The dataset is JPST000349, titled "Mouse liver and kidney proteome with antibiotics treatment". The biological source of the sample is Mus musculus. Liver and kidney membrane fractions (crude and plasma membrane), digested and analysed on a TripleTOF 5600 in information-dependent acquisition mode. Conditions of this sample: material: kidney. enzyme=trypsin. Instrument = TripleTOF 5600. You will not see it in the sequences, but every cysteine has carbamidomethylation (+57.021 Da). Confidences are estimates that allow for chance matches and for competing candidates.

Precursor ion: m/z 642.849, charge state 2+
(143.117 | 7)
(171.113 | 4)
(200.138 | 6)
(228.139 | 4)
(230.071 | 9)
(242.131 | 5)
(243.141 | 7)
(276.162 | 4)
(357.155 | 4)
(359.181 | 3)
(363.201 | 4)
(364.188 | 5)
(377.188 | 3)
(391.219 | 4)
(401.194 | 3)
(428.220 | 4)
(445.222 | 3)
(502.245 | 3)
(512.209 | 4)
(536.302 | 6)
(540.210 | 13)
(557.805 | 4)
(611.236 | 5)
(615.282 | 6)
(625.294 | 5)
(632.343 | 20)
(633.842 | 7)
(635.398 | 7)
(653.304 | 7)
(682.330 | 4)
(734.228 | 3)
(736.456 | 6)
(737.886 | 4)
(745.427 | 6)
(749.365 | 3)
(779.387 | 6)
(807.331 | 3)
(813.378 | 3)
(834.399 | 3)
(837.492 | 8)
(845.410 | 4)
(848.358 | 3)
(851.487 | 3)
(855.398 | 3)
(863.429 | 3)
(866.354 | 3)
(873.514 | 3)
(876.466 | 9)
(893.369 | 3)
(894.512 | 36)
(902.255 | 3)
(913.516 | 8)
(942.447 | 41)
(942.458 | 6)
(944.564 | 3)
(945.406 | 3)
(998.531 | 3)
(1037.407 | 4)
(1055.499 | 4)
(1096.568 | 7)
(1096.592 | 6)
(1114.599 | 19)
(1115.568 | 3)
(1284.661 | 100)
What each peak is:
| m/z | ion |
|---|---|
| 276.162 | y2 +TR |
| 635.398 | y5 +VFI |
| 736.456 | y6 +T |
| 837.492 | y7 +T |
| 894.512 | y8 +G |
| 1114.599 | y10 +GY |
| 557.805 | y10^2+ |
| 171.113 | b2 +GI |
| 228.139 | b3 +G |
| 1096.568 | y10-18 |
| 143.117 | a2 |
| 200.138 | a3 |
| 633.842 | parent-18^2+ |
Suggested sequence: GIGYGTTVFITR, very strong
Modifications: none; Elemental formula: C59H93N15O17; Theoretical neutral mass: 1283.6874 Da; Share of listed intensity explained: 25%; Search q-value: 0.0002; Protein's organism: Mus musculus; Measured neutral mass: 1283.683 Da